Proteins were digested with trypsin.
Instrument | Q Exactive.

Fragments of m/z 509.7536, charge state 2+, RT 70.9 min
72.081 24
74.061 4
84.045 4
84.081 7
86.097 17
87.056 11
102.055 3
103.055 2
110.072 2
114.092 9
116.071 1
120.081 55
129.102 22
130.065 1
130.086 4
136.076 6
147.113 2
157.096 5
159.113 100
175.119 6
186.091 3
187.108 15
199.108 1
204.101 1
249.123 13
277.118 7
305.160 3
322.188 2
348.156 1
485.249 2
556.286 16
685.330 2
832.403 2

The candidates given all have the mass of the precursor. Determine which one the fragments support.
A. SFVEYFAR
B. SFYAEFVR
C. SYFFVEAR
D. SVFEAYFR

It's D: SVFEAYFR. Matched ions (b and y): 3 for A, 1 for B, 1 for C and 7 for D.

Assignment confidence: firm
Annotation:
imm V	72.081
imm E-18	84.045
imm E	102.055
imm F	120.081
imm Y	136.076
a2	159.113
y1	175.119
b2	187.108
FE-28 internal	249.123
FE internal	277.118
y2-17	305.160
y2	322.188
FEA internal	348.156
y3	485.249
y4	556.286
y5	685.330
y6	832.403